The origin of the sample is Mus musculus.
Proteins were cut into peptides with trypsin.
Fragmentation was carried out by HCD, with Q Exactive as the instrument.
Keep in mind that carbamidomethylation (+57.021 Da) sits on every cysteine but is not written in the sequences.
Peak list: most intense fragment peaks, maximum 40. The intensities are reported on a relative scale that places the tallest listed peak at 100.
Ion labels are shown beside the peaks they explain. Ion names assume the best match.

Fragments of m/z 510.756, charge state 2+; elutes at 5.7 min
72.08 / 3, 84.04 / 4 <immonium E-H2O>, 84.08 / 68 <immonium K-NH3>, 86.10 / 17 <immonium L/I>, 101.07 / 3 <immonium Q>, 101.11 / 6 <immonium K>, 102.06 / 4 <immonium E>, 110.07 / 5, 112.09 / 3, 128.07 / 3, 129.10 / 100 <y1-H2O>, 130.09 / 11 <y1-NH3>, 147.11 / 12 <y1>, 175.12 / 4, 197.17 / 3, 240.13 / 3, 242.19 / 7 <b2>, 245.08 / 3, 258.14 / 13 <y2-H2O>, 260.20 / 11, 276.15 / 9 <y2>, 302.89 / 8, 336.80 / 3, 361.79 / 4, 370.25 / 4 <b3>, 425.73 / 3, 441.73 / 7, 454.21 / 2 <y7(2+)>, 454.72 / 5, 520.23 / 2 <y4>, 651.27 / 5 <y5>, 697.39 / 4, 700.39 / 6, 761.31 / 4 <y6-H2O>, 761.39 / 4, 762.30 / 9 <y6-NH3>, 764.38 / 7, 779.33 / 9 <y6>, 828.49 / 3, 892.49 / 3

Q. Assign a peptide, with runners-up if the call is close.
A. LKQMEDEK
How sure: 0.99
Alternative assignments: nothing close